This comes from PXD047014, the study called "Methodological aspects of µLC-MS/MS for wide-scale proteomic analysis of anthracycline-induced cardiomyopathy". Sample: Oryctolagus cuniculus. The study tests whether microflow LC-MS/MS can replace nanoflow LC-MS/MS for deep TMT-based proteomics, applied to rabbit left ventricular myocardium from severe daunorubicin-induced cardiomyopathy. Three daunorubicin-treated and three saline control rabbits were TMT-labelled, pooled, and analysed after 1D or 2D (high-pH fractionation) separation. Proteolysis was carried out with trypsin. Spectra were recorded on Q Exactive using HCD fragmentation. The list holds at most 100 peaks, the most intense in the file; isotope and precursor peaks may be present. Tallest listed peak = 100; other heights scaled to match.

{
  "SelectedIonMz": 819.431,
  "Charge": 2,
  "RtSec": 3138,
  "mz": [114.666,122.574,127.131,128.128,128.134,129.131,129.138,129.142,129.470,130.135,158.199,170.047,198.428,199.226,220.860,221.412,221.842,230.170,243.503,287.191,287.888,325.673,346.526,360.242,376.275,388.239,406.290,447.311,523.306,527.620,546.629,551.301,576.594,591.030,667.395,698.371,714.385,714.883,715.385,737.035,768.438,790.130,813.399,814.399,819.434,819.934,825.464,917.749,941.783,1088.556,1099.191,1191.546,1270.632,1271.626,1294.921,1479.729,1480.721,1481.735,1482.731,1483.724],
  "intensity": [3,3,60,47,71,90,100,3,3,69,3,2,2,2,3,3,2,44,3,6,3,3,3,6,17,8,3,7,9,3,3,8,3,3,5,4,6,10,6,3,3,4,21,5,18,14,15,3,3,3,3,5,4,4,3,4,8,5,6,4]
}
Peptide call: [TMT6plex]-GTYFDGTGYAK[TMT6plex]
Probability correct: 0.99
PTMs: a TMT 6/10/11-plex tag on the N-terminus and a TMT 6/10/11-plex tag on K11
Theoretical neutral mass: 1636.8503 Da
Share of listed intensity explained: 83%
Cleavages seen: 9 of 10
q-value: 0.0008
Source protein: Laminin subunit alpha-2 (LAMA2, G1SX80)
Species: Oryctolagus cuniculus
Interpreted peaks: tag reporter (127.13) | tag reporter (128.13) | tag reporter (128.13) | tag reporter (129.13) | tag reporter (129.14) | tag reporter (129.14) | tag reporter (130.14) | cleaved tag (230.17) | b1 (287.19) | a2 (360.24) | y1 (376.28) | b2 (388.24) | y2 (447.31) | a3 (523.31) | b3 (551.30) | y4 (667.40) | b4 (698.37) | y5 (768.44) | b5 (813.40) | b5 isotope (814.40) | precursor++ (819.43) | precursor++ isotope (819.93) | y6 (825.46) | b9 (1191.55)